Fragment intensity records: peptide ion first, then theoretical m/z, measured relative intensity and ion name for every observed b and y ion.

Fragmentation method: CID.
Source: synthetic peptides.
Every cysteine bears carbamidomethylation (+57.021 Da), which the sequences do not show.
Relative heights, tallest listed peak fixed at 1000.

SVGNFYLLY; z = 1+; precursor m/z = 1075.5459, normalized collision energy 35
[408.249,32] [y3]
[505.241,111] [b5]
[571.313,79] [y4]
[668.304,127] [b6]
[718.381,143] [y5]
[781.388,333] [b7]
[832.424,63] [y6]
[889.445,95] [y7]
[894.472,1000] [b8]

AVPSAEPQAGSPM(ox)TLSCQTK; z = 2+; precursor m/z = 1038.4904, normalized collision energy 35
[536.250,10] [y4]
[555.277,40] [b6]
[623.282,60] [y5]
[761.355,110] [y14++]
[780.389,10] [b8]
[825.877,10] [y15++]
[851.426,30] [b9]
[908.447,10] [b10]
[953.438,1000] [y18++]
[995.479,50] [b11]
[1081.502,80] [y9]
[1168.534,20] [y10]
[1225.555,70] [y11]
[1296.592,30] [y12]
[1453.699,30] [b15]
[1521.704,180] [y14]
[1650.746,20] [y15]

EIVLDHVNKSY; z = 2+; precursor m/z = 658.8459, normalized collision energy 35
[243.134,160] [b2]
[269.113,210] [y2]
[342.202,130] [b3]
[354.190,10] [b6++]
[374.193,40] [y6++]
[397.208,110] [y3]
[403.724,30] [b7++]
[431.706,20] [y7++]
[455.286,40] [b4]
[488.248,100] [y8++]
[511.251,210] [y4]
[524.793,190] [b9++]
[537.783,610] [y9++]
[568.309,1000] [b10++]
[570.313,90] [b5]
[594.325,160] [y10++]
[610.320,140] [y5]
[707.372,240] [b6]
[747.378,390] [y6]
[806.441,440] [b7]
[862.405,400] [y7]
[920.484,280] [b8]
[975.489,370] [y8]
[1048.579,400] [b9]
[1074.558,260] [y9]
[1135.611,30] [b10]

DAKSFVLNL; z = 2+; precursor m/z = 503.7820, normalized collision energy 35
[187.071,90] [b2]
[201.603,30] [b4++]
[246.145,470] [y2]
[315.166,160] [b3]
[324.671,30] [b6++]
[359.229,410] [y3]
[381.213,140] [b7++]
[402.198,90] [b4]
[410.750,70] [y7++]
[438.235,910] [b8++]
[446.269,100] [y8++]
[458.297,220] [y4]
[549.267,180] [b5]
[605.366,80] [y5]
[648.335,840] [b6]
[692.398,200] [y6]
[761.419,1000] [b7]
[820.493,160] [y7]
[875.462,530] [b8]

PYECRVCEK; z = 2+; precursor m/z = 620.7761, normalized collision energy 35
[261.123,350] [b2]
[276.155,90] [y2]
[353.652,10] [b5++]
[390.166,300] [b3]
[403.187,30] [b6++]
[426.197,170] [y6++]
[436.186,330] [y3]
[483.202,190] [b7++]
[490.718,260] [y7++]
[535.254,190] [y4]
[547.723,550] [b8++]
[550.197,80] [b4]
[572.250,880] [y8++]
[691.356,160] [y5]
[706.298,360] [b5]
[805.366,470] [b6]
[851.386,860] [y6]
[965.397,270] [b7]
[980.429,1000] [y7]
[1094.439,630] [b8]
[1143.492,270] [y8]

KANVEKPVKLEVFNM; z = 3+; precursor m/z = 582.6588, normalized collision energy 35
[264.101,70] [y2]
[411.170,20] [y3]
[413.251,20] [b4]
[433.758,20] [b8++]
[490.268,20] [y8++]
[497.806,20] [b9++]
[538.794,100] [y9++]
[542.293,40] [b5]
[554.348,40] [b10++]
[602.842,10] [y10++]
[618.869,40] [b11++]
[667.363,20] [y11++]
[668.403,230] [b12++]
[670.388,80] [b6]
[716.897,50] [y12++]
[741.938,700] [b13++]
[752.365,10] [y6]
[767.441,10] [b7]
[773.919,20] [y13++]
[798.959,1000] [b14++]
[809.437,170] [y14++]
[1076.581,20] [y9]